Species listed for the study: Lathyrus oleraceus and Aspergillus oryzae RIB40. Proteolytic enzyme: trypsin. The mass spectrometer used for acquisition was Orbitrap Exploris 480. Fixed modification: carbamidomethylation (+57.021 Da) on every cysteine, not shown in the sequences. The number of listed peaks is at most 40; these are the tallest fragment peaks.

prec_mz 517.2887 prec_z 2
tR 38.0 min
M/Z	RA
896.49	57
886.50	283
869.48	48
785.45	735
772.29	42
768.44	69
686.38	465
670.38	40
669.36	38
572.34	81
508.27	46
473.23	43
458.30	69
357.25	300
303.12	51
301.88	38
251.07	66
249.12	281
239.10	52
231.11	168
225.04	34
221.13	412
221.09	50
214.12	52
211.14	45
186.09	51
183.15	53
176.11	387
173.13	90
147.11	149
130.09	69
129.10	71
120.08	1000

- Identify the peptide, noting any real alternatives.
  1. FTVNNTPIK, probability 99%

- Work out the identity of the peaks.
  y1 147.11, y3 357.25, y4 458.30, y5 572.34, y6 686.38, y7 785.45, y8 886.50, b2 249.12, y1-H2O 129.10, y1-NH3 130.09, y6-NH3 669.36, b2-H2O 231.11, a2 221.13, int(PI-CO) 183.15, int(PI) 211.14, int(VN) 214.12, F immonium 120.08

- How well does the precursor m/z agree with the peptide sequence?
  Calc. m/z 517.2875, error +2.4 ppm.